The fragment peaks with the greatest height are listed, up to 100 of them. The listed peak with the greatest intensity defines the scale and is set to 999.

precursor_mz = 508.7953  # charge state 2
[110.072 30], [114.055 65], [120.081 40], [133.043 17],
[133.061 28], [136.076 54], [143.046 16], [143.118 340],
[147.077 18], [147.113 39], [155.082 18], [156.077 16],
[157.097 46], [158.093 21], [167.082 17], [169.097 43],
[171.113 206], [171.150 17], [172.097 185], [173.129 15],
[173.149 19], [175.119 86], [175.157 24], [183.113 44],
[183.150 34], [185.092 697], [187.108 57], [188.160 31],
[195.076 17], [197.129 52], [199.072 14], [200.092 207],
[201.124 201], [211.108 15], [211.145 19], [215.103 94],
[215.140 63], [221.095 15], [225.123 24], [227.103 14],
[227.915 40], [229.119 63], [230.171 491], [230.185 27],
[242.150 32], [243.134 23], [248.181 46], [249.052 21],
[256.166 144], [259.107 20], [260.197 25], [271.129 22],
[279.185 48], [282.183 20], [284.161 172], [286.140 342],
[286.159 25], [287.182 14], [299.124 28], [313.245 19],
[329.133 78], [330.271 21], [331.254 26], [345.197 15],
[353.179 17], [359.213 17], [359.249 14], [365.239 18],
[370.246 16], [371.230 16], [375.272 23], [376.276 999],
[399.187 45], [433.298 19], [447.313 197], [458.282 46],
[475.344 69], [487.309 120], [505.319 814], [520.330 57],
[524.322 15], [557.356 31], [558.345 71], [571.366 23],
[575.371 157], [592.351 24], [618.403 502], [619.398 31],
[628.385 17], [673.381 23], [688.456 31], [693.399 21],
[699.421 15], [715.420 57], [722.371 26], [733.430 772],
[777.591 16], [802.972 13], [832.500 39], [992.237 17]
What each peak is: 376.276 (y1 +K(+229.16)), 505.319 (y2 +E), 618.403 (y3 +L), 733.430 (y4 +D), 832.500 (y5 +V), 114.055 (b1 +(+42.01)-A), 185.092 (b2 +A), 284.161 (b3 +V), 399.187 (b4 +D), 359.249 (y1-NH3), 487.309 (y2-H2O), 715.420 (y4-H2O), 167.082 (b2-H2O), 157.097 (a2), 256.166 (a3), 143.118 (internal AV-CO), 171.113 (internal AV), 187.108 (internal VD-CO), 201.124 (internal DL-CO), 215.103 (internal VD), 215.140 (internal LE-CO), 225.123 (internal LE-H2O), 229.119 (internal DL), 243.134 (internal LE), 286.140 (internal AVD), 230.171 (tag ion)
What it could be:
  (+42.01)-AAVDLEK(+229.16)	0.99
Modifications: acetylation on the N-terminus and a TMT 6/10/11-plex tag on K7; Calculated monoisotopic mass: 1015.5753 Da; Precursor error: +0.8 ppm; Explained intensity: 70%; Backbone bonds with an ion: 6 of 6; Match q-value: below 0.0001; Source protein: ATP-dependent 6-phosphofructokinase, liver type (PFKL, P17858); Taxon: Homo sapiens; Measured neutral mass: 1015.576 Da

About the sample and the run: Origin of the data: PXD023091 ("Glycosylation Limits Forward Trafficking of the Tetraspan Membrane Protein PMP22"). The specimen is from Homo sapiens. Conditions of this sample: strain: HEK293; material: cell lysate; treatment: anti-myc co-immunoprecipitation (PMP22 bait); extract: anti-myc immunoprecipitate; method: TMT 6-plex, MudPIT LC-MS/MS. enzyme=trypsin. The peptide ions were fragmented by HCD.